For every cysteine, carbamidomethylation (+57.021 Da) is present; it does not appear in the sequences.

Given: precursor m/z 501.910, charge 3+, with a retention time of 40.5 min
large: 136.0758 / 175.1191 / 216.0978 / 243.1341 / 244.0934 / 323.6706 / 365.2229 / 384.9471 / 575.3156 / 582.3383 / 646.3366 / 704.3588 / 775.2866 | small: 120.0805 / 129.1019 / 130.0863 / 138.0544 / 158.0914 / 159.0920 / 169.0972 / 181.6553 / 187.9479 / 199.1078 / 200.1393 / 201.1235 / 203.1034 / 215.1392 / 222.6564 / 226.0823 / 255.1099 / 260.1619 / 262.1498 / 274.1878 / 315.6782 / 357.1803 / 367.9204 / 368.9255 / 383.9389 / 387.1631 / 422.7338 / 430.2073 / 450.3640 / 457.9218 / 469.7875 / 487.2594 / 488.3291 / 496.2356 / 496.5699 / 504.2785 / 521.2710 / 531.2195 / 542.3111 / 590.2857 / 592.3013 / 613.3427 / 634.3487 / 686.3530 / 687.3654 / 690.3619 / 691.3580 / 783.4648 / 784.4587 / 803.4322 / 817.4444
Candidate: RGDSDEDVADRLR
Confidence: 0.90
Modified residues: none
Formula: C58H98N22O25
Theoretical neutral mass: 1502.7073 Da
Matched intensity: 22%
Cleavages seen: 5 of 12
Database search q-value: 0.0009
From protein: Probable fatty-acid-AMP ligase FadD24 (Fatty-acid-AMP synthetase) (Fatty-acid-AMP synthase) (fadD24, O53903)
Residues: 516-528
Order taken from the database: R1-D5, V8-D10, R11-L12
Peak identities:
| m/z | ion |
|---|---|
| 365.2229 | y6 2+ |
| 175.1191 | y1 |
| 775.2866 | b7 |
| 531.2195 | b5 |
| 613.3427 | y5-NH3 |
| 496.5699 | precursor-NH3 3+ isotope |
| 222.6564 | y3 2+ |
| 496.2356 | precursor-NH3 3+ |
| 487.2594 | y8 2+ |
| 422.7338 | y7 2+ |
| 158.0914 | y1-NH3 |
| 542.3111 | y4-NH3 |
Probable co-eluting peptide: ADIEATEVR (2+), giving y2 274.1878, y4 504.2785, y5 575.3156, y6 704.3588, y7 817.4444

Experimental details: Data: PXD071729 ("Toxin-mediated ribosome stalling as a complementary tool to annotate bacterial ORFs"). Biological source: Mycobacterium tuberculosis H37Rv. Protein digestion was performed with trypsin. Tandem mass spectra were obtained on Orbitrap Eclipse.